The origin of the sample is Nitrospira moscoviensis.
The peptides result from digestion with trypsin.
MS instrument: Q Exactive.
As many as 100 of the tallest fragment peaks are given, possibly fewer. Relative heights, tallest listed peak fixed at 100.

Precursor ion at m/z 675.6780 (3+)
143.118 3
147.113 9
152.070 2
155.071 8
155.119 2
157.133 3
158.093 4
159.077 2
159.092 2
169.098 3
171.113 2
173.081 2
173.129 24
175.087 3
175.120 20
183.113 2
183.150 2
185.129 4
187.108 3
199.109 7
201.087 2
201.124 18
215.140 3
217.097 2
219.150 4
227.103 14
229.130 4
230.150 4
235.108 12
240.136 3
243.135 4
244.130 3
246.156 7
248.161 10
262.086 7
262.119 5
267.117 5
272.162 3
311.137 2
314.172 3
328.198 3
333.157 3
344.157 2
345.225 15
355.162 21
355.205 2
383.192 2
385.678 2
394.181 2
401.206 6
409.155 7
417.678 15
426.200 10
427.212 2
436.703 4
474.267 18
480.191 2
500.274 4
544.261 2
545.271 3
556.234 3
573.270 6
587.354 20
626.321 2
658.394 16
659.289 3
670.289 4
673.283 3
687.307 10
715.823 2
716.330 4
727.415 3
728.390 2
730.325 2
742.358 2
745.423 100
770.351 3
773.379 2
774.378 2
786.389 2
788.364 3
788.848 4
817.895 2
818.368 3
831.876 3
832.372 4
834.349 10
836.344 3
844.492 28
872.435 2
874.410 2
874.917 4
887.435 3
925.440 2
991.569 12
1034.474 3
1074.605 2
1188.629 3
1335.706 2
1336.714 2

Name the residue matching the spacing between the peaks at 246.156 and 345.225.
A difference of 99.069 is observed; it matches valine (V), residue mass 99.068.

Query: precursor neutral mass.
Neutral mass = 3 × (m/z − 1.00728) = 2024.012 Da.

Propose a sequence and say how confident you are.
VTPEQAFNM[Oxidation]FVSALEVAR [near certain, 99%]

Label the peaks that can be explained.
143.12 [int(VA-CO)], 157.13 [int(AL-CO)], 158.09 [y1-NH3], 159.08 [int(SA)], 169.10 [int(VS-H2O)], 171.11 [int(VA)], 173.13 [a2], 175.12 [y1], 183.11 [b2-H2O], 185.13 [int(AL)], 187.11 [int(VS)], 199.11 [int(TP)], 201.12 [b2], 215.14 [int(LE-CO)], 227.10 [int(PE)], 229.13 [y2-NH3], 243.14 [int(LE)], 246.16 [y2], 262.09 [int(NM[Oxidation])], 262.12 [int(FN)], 272.16 [int(SAL)], 314.17 [int(ALE)], 328.20 [y3-NH3], 333.16 [int(AFN)], 345.23 [y3], 355.16 [int(PEQ)], 394.18 [int(M[Oxidation]FV)], 401.21 [int(SALE)], 409.16 [int(FNM[Oxidation])], 426.20 [int(PEQA)], 427.21 [b4], 474.27 [y4], 480.19 [int(AFNM[Oxidation])], 573.27 [int(PEQAF)], 587.35 [y5], 626.32 [b6], 658.39 [y6], 687.31 [int(PEQAFN)], 727.42 [y7-H2O], 728.39 [y7-NH3], 745.42 [y7], 773.38 [b7], 844.49 [y8], 887.44 [b8], 991.57 [y9], 1034.47 [b9], 1074.61 [y10-CH4SO], 1335.71 [y12-CH4SO], 1336.71 [y12-CH4SO 13C]

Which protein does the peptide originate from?
Putative general secretion pathway protein D (NITMOv2_4575, A0A0K2GJ26), residues 133 to 150.